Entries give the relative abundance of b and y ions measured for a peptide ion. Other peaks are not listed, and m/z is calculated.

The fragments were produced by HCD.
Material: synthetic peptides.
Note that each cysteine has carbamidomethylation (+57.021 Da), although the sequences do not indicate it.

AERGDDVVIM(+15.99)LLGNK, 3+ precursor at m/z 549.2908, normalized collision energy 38
147.113 = 9 y(1),
261.156 = 7 y(2),
318.177 = 22 y(3),
322.635 = 2 b(6)^2+,
357.188 = 2 b(3),
372.170 = 2 b(7)^2+,
402.736 = 2 y(7)^2+,
421.704 = 1 b(8)^2+,
431.261 = 19 y(4),
529.237 = 6 b(5),
544.345 = 17 y(5),
644.263 = 100 b(6),
691.381 = 18 y(6),
743.332 = 61 b(7),
804.465 = 11 y(7),
842.400 = 34 b(8),
903.533 = 2 y(8),
955.484 = 5 b(9),
1102.520 = 2 b(10)

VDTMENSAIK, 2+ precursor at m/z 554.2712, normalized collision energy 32
147.113 = 23 y(1),
215.103 = 65 b(2),
260.197 = 10 y(2),
316.150 = 20 b(3),
331.234 = 6 y(3),
396.700 = 4 y(7)^2+,
418.266 = 9 y(4),
532.309 = 29 y(5),
661.352 = 79 y(6),
792.392 = 48 y(7),
893.440 = 100 y(8),
1008.467 = 65 y(9)

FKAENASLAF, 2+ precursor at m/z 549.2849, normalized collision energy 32
166.086 = 100 y(1),
237.123 = 42 y(2),
276.171 = 6 b(2),
331.169 = 2 b(6)^2+,
347.208 = 3 b(3),
374.685 = 3 b(7)^2+,
476.250 = 3 b(4),
590.293 = 4 b(5),
661.330 = 13 b(6),
748.362 = 27 b(7),
861.446 = 29 b(8),
932.484 = 13 b(9)

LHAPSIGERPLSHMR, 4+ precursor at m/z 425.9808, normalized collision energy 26
175.119 = 4 y(1),
222.113 = 4 y(3)^2+,
251.150 = 38 b(2),
265.629 = 2 y(4)^2+,
306.159 = 7 y(2),
322.187 = 18 b(3),
361.522 = 5 y(9)^3+,
399.217 = 4 y(10)^3+,
428.228 = 1 y(11)^3+,
443.218 = 5 y(3),
448.748 = 4 y(7)^2+,
460.579 = 54 y(12)^3+,
481.264 = 2 b(9)^2+,
484.258 = 15 y(13)^3+,
506.272 = 17 b(5),
513.269 = 6 y(8)^2+,
529.944 = 9 y(14)^3+,
541.780 = 100 y(9)^2+,
586.333 = 2 b(11)^2+,
598.322 = 23 y(10)^2+,
641.838 = 48 y(11)^2+,
643.334 = 3 y(5),
690.364 = 15 y(12)^2+,
725.883 = 2 y(13)^2+,
740.387 = 4 y(6)